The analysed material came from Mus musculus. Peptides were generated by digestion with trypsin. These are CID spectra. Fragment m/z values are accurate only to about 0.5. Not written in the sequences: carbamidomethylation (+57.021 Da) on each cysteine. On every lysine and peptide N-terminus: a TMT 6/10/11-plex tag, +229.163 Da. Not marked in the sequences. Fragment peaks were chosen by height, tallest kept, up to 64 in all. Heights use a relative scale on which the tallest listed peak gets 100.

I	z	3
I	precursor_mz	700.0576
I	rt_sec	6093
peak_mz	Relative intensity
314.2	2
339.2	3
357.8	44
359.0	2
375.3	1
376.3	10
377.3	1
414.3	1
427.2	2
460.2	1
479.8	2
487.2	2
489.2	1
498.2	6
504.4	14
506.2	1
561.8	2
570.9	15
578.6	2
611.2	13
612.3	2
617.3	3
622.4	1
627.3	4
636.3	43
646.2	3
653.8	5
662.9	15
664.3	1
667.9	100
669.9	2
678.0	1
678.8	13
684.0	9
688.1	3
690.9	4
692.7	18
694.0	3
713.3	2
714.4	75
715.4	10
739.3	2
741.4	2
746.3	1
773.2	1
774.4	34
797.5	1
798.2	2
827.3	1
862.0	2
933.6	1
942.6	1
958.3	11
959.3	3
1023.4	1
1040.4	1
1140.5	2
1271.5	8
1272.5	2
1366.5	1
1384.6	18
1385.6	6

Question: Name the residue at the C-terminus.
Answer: That is lysine (K).

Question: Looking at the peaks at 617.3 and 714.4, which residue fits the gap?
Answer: Between the peaks lies a gap of 97.1, matching proline (P), for which the residue mass is 97.1.

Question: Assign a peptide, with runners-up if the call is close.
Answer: TEWQPSPTDIPLQK
Confidence in the match: 99%

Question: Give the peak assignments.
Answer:
mz,ion
714.4,y4
357.8,y4 2+
636.3,b9 2+
774.4,b4
1384.6,b10
692.7,b10 2+
662.9,y10 2+
570.9,y8 2+
504.4,y2
958.3,b6
376.3,y1
715.4,y4 isotope
684.0,b10-H2O 2+
1271.5,b9
1385.6,b10 isotope
653.8,y10-H2O 2+
627.3,b9-H2O 2+
646.2,b3
617.3,y3
694.0,prec-H2O 3+
959.3,b6 isotope
487.2,y2-NH3
1140.5,y8
561.8,y8-H2O 2+
578.6,b8 2+
1272.5,b9 isotope
741.4,b11 2+
862.0,b13 2+
377.3,y1 isotope

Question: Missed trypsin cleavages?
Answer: No missed sites.

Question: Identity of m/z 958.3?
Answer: m/z 958.3 = b6; the first 6 residues (TEWQPS), charge 1+.